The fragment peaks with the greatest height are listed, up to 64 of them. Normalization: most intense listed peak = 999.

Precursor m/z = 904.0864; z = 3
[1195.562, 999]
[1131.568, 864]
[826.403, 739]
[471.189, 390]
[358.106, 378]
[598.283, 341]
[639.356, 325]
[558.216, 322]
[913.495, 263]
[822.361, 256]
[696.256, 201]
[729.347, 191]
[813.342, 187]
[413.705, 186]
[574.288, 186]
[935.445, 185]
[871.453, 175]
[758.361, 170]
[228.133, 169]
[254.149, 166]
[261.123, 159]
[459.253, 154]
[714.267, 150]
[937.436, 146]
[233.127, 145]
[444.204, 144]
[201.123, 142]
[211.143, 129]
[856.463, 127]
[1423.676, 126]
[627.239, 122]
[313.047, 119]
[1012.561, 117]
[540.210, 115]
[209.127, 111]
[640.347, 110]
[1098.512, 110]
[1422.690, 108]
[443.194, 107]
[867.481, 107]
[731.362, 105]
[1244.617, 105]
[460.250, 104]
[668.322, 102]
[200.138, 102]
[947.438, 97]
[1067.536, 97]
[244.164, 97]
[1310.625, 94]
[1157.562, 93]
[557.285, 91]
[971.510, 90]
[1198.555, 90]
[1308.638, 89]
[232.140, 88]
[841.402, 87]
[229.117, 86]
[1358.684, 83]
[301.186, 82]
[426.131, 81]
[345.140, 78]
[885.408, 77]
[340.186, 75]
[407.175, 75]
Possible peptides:
#1 C[Nethylmaleimide]ELSSSVQTDINLPYLTM[Oxidation]DASGPK [0.90]
Mods: N-ethylmaleimide on C1 and oxidation on M18
Elemental formula: C115H184N28O43S2
Monoisotopic mass: 2709.2513 Da
Matched intensity: 52%
Backbone bonds with an ion: 13 of 23
Order taken from the database: C1-E2, S5-I11, T17-M18, A20-S21, P23-K24
Peak annotations: y2 +PK = 244.16; y3 +G = 301.19; y5 +AS = 459.25; y6 +D = 574.29; y8 +TM[Oxidation] = 822.36; y9 +L = 935.45; y10 +Y = 1098.51; y11 +P = 1195.56; y11^2 = 598.28; y12 +L = 1308.64; y13 +N = 1422.69; b2 +C[Nethylmaleimide]E = 358.11; b3 +L = 471.19; b4 +S = 558.22; y8-CH4SO = 758.36; y9-CH4SO = 871.45; y11-CH4SO = 1131.57; y13-CH4SO = 1358.68; b4-H2O = 540.21; b5-H2O = 627.24; b6-H2O = 714.27; b7-H2O = 813.34; a3 = 443.19; int QTD = 345.14; int VQTD = 444.20
Another precursor seems to contribute: MFTSGIDLM[Oxidation]DMASDILQPPGDDVAR (3+, m/z 904.42): y4 = 460.25; y7 = 729.35; y8 = 826.40; y10 = 1067.54

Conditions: The material is from Rattus norvegicus. Experimental condition: material: cardiac mitochondria; treatment: ex vivo ischemia-reperfusion; medium: hyperglycemic Krebs-Henseleit buffer. The peptides come from proteins digested with trypsin. The mass spectrometer used for acquisition was Q Exactive HF.